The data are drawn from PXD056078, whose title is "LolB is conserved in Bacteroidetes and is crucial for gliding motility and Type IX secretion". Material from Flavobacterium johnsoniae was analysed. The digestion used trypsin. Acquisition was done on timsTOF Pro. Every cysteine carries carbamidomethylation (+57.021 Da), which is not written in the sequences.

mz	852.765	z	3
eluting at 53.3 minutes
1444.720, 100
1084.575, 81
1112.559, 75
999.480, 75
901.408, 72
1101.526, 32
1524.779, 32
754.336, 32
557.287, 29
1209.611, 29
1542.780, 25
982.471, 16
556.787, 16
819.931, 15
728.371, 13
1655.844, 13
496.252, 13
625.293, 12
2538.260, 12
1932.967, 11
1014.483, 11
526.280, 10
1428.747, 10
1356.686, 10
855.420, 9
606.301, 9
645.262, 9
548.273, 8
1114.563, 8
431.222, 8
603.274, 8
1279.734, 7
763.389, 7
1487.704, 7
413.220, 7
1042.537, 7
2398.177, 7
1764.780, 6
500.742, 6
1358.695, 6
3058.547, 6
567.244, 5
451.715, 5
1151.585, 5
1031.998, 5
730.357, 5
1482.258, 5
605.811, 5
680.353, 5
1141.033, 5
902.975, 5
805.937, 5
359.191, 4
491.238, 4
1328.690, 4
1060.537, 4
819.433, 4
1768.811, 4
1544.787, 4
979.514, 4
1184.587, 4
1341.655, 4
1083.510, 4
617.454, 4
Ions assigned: 496.252 (y4); 625.293 (y5 +E); 754.336 (y6 +E); 901.408 (y7 +F); 1014.483 (y8 +I); 1101.526 (y9 +S); 1444.720 (y12 +PFV); 2398.177 (y21); 359.191 (b4); 603.274 (b6 +DE); 451.715 (b9²⁺ +KGN); 999.480 (b10 +P); 1112.559 (b11 +L); 556.787 (b11²⁺); 1209.611 (b12 +P); 1356.686 (b13 +F); 728.371 (b14²⁺ +V); 1542.780 (b15 +S); 1655.844 (b16 +I); 1083.510 (y9-H2O); 491.238 (b10-H2O²⁺); 548.273 (b11-NH3²⁺); 1524.779 (b15-H2O); 763.389 (b15-NH3²⁺); 819.433 (b16-H2O²⁺); 819.931 (b16-NH3²⁺); 1328.690 (a13)
Call: GTVTDEKGNPLPFVSIFEEGTYR
Est. probability: 0.99
Other contenders: none found
Elemental formula: C115H174N28O38
Calculated mass: 2555.2544 Da
Intensity explained: 65%
Cleavages seen: 14 of 22
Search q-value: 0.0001
Neutral mass: 2555.273 Da